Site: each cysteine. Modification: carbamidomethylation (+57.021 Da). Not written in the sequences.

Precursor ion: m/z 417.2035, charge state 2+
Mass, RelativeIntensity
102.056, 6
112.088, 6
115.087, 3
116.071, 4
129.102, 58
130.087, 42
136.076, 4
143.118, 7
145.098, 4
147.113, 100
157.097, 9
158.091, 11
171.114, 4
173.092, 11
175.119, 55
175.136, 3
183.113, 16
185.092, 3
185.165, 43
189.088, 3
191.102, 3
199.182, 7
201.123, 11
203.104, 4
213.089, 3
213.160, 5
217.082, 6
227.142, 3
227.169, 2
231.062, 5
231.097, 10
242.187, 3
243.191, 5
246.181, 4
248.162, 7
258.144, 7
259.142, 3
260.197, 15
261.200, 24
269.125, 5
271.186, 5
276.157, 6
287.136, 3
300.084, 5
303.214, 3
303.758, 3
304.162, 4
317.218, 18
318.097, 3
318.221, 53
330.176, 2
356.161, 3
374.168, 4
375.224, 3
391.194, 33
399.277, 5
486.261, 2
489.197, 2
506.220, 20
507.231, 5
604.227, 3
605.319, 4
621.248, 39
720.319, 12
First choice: LVDDSER, 99%
Mods: none; Calculated monoisotopic mass: 832.3927 Da; Cleavages seen: 6 of 6; Protein's organism: Drosophila melanogaster; Observed mass: 832.392 Da
Explained peaks:
| m/z | ion |
|---|---|
| 175.119 | y1 |
| 185.165 | a2 |
| 621.248 | y5 |
| 391.194 | y3 |
| 506.220 | y4 |
| 720.319 | y6 |
| 158.091 | y1-NH3 |
| 112.088 | immonium R-NH3 |
| 102.056 | immonium E |
| 213.160 | b2 |
| 304.162 | y2 |
| 374.168 | y3-NH3 |
| 604.227 | y5-NH3 |
| 287.136 | y2-NH3 |
| 489.197 | y4-NH3 |

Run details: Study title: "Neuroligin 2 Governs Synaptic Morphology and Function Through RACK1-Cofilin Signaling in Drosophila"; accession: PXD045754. The origin of the sample is Drosophila melanogaster. The protease used was trypsin. How were the spectra acquired? On Q Exactive, using HCD.